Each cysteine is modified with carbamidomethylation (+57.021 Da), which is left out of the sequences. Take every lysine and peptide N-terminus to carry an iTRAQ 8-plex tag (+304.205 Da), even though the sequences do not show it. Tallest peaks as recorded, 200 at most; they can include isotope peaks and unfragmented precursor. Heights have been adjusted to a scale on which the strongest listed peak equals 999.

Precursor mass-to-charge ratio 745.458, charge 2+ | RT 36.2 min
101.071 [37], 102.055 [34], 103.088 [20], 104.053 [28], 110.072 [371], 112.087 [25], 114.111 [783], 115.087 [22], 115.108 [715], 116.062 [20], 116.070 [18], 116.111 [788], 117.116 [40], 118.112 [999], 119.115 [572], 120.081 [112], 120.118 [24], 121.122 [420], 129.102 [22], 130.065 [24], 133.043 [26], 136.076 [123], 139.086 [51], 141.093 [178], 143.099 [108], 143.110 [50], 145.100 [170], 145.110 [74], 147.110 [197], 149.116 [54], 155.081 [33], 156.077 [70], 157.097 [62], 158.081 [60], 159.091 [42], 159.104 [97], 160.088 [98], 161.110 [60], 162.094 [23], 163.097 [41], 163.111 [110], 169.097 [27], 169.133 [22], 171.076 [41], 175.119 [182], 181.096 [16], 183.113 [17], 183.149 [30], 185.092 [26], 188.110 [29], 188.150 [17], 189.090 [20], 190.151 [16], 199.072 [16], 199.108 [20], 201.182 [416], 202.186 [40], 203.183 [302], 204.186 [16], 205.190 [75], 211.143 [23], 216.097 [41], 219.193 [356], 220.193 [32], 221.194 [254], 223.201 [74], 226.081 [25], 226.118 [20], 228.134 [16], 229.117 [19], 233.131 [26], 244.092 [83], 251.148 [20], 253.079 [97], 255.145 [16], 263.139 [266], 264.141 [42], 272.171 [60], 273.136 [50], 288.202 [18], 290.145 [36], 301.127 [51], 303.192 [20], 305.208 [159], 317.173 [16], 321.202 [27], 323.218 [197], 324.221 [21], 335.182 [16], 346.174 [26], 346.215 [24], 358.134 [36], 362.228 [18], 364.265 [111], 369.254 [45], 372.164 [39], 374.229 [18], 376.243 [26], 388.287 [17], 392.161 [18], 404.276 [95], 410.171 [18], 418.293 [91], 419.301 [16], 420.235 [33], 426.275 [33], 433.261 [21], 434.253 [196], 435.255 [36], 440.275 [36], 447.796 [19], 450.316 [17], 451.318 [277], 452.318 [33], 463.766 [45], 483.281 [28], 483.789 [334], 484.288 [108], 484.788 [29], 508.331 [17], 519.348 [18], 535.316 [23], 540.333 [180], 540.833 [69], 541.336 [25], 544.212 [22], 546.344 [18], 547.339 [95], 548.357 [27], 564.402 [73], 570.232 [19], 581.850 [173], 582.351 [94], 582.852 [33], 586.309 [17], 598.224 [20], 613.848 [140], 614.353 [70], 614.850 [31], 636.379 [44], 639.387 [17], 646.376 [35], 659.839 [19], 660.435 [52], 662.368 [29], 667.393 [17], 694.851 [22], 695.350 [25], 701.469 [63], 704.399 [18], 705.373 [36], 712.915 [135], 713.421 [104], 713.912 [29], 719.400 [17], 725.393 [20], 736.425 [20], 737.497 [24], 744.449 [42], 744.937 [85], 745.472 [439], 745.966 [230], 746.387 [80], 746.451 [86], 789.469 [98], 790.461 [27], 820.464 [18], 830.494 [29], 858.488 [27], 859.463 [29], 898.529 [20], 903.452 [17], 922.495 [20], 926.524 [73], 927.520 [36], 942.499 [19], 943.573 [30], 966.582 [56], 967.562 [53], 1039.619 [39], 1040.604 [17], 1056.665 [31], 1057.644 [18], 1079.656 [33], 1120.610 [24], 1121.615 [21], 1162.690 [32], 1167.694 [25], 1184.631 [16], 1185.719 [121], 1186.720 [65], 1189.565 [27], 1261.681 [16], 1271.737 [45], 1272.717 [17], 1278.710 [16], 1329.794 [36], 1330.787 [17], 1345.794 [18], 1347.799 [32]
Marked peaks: y(1)+ (451.32), y(2)+ (564.40), y(3)+ (701.47), y(4)+ (830.49), y(5)+ (943.57), y(6)+ (1056.67), b(1)+ (434.25), b(2)+ (547.34), b(3)+ (660.44), b(4)+ (789.47), b(5)+ (926.52), b(5)++ (463.77), b(6)+ (1039.62), a(2)+ (519.35), a(5)+ (898.53), E immonium (102.06), H immonium (110.07), reporter ion (114.11), reporter ion (115.11), reporter ion (116.11), reporter ion (117.12), reporter ion (118.11), reporter ion (119.12), reporter ion (120.12), reporter ion (121.12), b(1)+ 13C (435.26), y(1)+ 13C (452.32), b(5)+ 13C (927.52)
Peptide matches:
1) EILEHLK [75%]
2) EILEHIK [25%]
Neutral mass: 1488.901 Da

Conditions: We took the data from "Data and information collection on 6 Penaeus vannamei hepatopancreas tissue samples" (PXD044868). Species: Penaeus vannamei. Proteolytic enzyme: trypsin. Source instrument: Q Exactive HF.